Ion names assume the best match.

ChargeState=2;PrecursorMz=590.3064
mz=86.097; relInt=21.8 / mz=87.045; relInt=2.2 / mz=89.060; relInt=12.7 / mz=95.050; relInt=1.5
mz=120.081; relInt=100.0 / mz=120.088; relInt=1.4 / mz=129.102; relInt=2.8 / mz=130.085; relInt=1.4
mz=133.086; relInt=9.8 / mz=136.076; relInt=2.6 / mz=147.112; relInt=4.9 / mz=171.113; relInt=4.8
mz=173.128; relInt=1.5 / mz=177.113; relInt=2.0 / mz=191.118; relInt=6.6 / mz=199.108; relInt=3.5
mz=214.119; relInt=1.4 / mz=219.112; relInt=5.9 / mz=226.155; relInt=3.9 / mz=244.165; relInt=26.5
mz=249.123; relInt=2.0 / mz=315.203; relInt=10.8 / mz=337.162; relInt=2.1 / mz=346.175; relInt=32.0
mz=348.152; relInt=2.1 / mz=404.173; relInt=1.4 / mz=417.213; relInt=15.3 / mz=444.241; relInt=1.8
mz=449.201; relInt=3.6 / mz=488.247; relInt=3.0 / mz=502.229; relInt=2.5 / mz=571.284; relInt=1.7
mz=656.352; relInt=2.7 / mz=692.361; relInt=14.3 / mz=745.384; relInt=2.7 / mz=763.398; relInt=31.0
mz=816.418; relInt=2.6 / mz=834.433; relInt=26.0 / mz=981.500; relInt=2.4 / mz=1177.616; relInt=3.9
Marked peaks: 86.10 is L/I immonium; 120.08 is F immonium; 129.10 is y1-H2O; 130.09 is y1-NH3; 147.11 is y1; 171.11 is a2; 191.12 is int FA-CO; 199.11 is b2; 219.11 is int FA; 226.16 is y2-H2O; 244.17 is y2; 249.12 is int TF; 315.20 is y3; 346.18 is b3; 348.15 is int FEA; 417.21 is b4; 444.24 is y4; 449.20 is int ATFE; 488.25 is b5; 571.28 is b6-H2O; 692.36 is y6; 745.38 is y7-H2O; 763.40 is y7; 816.42 is y8-H2O; 834.43 is y8; 981.50 is y9
Best candidate: [Formyl]-GIFAATFEAPK - good
Molecular formula: C56H82N12O16
Mass error: +0.9 ppm
Explained intensity: 87%
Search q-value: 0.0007
Protein: Alkyl hydroperoxide reductase/ Thiol specific antioxidant/ Mal allergen (Fjoh_1249, A5FKJ3)
Species: Flavobacterium johnsoniae
Precursor neutral mass: 1178.598 Da
Order taken from the database: G1-I2, T6-F7

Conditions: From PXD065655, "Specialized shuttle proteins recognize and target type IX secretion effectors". Organism: Flavobacterium johnsoniae. Sample conditions: strain: CJ1827 (streptomycin-resistant derivative of ATCC 17061); material: cell lysate; medium: Casitone Yeast Extract (CYE); extract: anti-GFP co-immunoprecipitation after DSSO cross-linking. Proteolysis was carried out with trypsin. Data acquired on Q Exactive Plus. Multiply charged fragments may be listed at their singly charged m/z, since the data were charge-deconvoluted.